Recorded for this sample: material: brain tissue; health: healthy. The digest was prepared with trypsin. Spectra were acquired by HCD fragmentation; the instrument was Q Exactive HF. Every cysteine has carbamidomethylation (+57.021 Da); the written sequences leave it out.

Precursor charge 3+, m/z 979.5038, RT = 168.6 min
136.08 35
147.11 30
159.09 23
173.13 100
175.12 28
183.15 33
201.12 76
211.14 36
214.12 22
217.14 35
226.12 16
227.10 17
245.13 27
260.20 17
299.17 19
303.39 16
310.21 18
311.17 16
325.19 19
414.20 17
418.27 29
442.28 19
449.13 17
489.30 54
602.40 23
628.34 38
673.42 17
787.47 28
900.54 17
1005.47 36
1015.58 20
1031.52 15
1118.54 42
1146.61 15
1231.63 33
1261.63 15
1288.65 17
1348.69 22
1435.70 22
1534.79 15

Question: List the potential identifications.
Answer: TVFDANNKDILLMLSDMDINAIAGTLK (99%)

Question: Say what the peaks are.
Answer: y1 +K 147.11 | y2 +L 260.20 | y4 +GT 418.27 | y5 +A 489.30 | y6 +I 602.40 | y7 +A 673.42 | y8 +N 787.47 | y9 +I 900.54 | y10 +D 1015.58 | y11 +M 1146.61 | y12 +D 1261.63 | y13 +S 1348.69 | b2 +TV 201.12 | b9 1005.47 | b10 +I 1118.54 | b11 +L 1231.63 | b24^2 1288.65 | a2 173.13 | int. LM-CO 217.14 | int. LM 245.13 | int. INA 299.17 | int. DINA 414.20 | int. SDMD 449.13

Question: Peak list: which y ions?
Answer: y1, y2, y4, y5, y6, y7, y8, y9, y10, y11, y12 and y13.

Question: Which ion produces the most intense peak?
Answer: The peak at m/z 173.13 is the ion a2, which here means the first 2 residues (TV), charge 1+, minus CO.

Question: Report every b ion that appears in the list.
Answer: b2, b9, b10, b11 and b24.